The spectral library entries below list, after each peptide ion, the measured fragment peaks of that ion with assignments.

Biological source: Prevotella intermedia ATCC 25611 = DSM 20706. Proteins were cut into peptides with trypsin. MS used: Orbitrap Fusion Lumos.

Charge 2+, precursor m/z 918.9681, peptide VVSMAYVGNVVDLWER
129.10 5
136.08 19 imm(Y)
141.10 16
147.11 9
169.10 26
171.15 19 a2
175.12 21 y1
178.24 21
185.16 28
199.14 13 b2
210.03 13
213.16 26
219.08 14 int SM
235.11 8 int AY
240.13 39
268.17 14 b3-H2O
283.18 12
286.18 25 b3
290.12 20 int SMA
304.16 9 y2
311.17 28
314.14 9
334.18 6 int AYV
339.20 5
344.16 5
389.19 19 int VSMA
413.18 8
417.21 5 b4
424.26 8
425.19 7
435.17 7
453.18 11 int SMAY
470.24 6 b5-H2O
474.29 7
488.26 5 b5
490.24 9 y3
534.24 9
541.15 6
552.25 10
603.33 39 y4
651.32 7 b6
718.35 15 y5
776.36 5
786.32 10
817.42 14 y6
883.30 6
916.49 7 y7
1013.44 10
1030.53 14 y8
1070.53 6 y9-NH3
1087.55 100 y9
1087.68 6
1128.48 21
1186.62 40 y10
1241.56 16
1312.59 9
1349.69 45 y11
1383.63 13
1420.72 27 y12
1454.66 6
1551.74 10
1552.73 13
1638.79 12 y14
1639.80 13 y14 isotope
Conf.: 99%

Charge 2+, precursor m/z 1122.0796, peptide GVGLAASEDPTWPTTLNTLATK
129.10 9 a2
143.12 5 int GL-CO
147.11 5 y1
157.10 5 b2
159.09 5 imm(W)
171.11 7 int GL
197.13 5
199.11 4 int PT
214.12 23 b3
225.16 6
240.13 5
242.15 13 int GLA
248.16 9 y2
282.14 5
285.16 10
296.20 10
299.17 10
299.21 15 a4
311.17 6
313.19 6 int GLAA
319.20 12 y3
325.22 4
327.20 8 b4
332.11 9 int SED
342.21 4
353.22 9
356.19 6
367.18 6
367.23 11
370.21 7
370.24 23 a5
398.24 10 b5
424.26 8
432.28 7 y4
441.28 13 a6
451.27 6 b6-H2O
469.28 8 b6
474.18 6
527.28 7 int PTTLN
533.33 9 y5
538.30 6 b7-H2O
610.32 9
628.33 6 int PTTLNT
647.37 19 y6
667.34 5 b8-H2O
723.40 7
741.41 5
760.46 12 y7
795.43 5
800.38 6 b9
812.45 5
861.50 9 y8
1041.59 12 y10-H2O
1059.60 100 y10
1184.56 5 b12
1245.68 16 y11
1346.73 5 y12
1425.77 6 y13-H2O
1426.77 6 y13-H2O isotope
1443.78 50 y13
1558.81 11 y14
1687.85 5 y15
1774.89 7 y16
1846.92 5
Conf.: 99%